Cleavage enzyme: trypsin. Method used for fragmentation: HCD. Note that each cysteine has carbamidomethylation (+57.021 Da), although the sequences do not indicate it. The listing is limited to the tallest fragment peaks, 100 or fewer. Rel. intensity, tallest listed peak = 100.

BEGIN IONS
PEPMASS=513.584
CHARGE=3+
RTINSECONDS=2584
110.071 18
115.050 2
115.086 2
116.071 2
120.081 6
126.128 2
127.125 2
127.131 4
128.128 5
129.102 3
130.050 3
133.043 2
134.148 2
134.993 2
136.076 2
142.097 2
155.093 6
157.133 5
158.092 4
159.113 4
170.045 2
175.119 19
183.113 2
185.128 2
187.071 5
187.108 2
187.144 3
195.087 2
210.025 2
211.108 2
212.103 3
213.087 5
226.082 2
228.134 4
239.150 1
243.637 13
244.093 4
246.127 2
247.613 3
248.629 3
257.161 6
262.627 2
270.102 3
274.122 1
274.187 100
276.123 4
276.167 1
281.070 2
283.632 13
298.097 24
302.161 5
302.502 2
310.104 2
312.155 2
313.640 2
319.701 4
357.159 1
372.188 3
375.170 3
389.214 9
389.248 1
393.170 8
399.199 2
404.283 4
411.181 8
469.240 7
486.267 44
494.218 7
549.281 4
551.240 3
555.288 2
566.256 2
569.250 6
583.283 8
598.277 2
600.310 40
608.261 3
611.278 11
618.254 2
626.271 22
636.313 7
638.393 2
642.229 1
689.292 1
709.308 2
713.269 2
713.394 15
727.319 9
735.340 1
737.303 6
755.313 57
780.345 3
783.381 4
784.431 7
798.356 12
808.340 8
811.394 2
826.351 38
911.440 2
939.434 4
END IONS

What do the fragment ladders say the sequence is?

The 3+ precursor ion, m/z 513.584, has neutral mass 1537.730 Da.

Stepping through the y ions from the C-terminus, beginning from water plus a proton (19.018):
y1 175.119: +156.101 = R
y2 274.187: +99.068 = V
y3 389.214: +115.027 = D
y4 486.267: +97.053 = P
y5 600.310: +114.043 = N
y6 713.394: +113.084 = L/I
y7 784.431: +71.037 = A
From: last y ion; to: whole peptide (MH+); difference: 754.31 = an unresolved gap

b series, reading in from the N-terminus, initial value a proton (1.007):
b2 298.097: +297.090 = a gap (could be C(+57.02) + H, in either order)
b3 411.181: +113.084 = L/I
b5 569.250: +158.069 = a gap (could be A + S, or G + T, in either order)
b6 626.271: +57.021 = G
b7 755.313: +129.042 = E
b8 826.351: +71.038 = A
b9 939.434: +113.083 = L/I

Result: (297.090 Da)L(158.069 Da)GEALNPDVR, incomplete where a mass is shown. L is written for L/I.

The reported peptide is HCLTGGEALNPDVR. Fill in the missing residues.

297.090 Da is HC(cam), whose residues add up to 297.090.
158.069 Da is TG, whose residues add up to 158.069.
Total: 1537.731 Da calculated, 1537.730 Da from the precursor.

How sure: 0.99
Peaks accounted for: 110.071 imm(H), 115.050 internal GG, 133.043 imm(C(cam)), 157.133 internal AL-CO, 158.092 y1-NH3, 175.119 y1, 185.128 internal AL, 187.071 internal GE, 212.103 internal NP, 213.087 internal PD, 228.134 internal LN, 243.637 y4++, 246.127 internal CL-CO, 247.613 b4-H2O++, 257.161 y2-NH3, 270.102 a2, 274.122 internal CL, 274.187 y2, 276.123 b5-H2O++, 298.097 b2, 312.155 internal PDV, 313.640 b6++, 357.159 internal CLT-H2O, 372.188 y3-NH3, 375.170 internal CLT, 389.214 y3, 393.170 b3-H2O, 411.181 b3, 469.240 y4-NH3, 486.267 y4, 494.218 b4-H2O, 551.240 b5-H2O, 569.250 b5, 583.283 y5-NH3, 598.277 a6, 600.310 y5, 608.261 b6-H2O, 626.271 b6, 713.394 y6, 727.319 a7, 737.303 b7-H2O, 755.313 b7, 784.431 y7, 798.356 a8, 808.340 b8-H2O, 826.351 b8, 911.440 a9, 939.434 b9
Probable co-eluting peptide: ENFSCLTR/2 at m/z 513.74, with 244.093 b2, 276.167 y2, 389.248 y3, 549.281 y4, 636.313 y5, 783.381 y6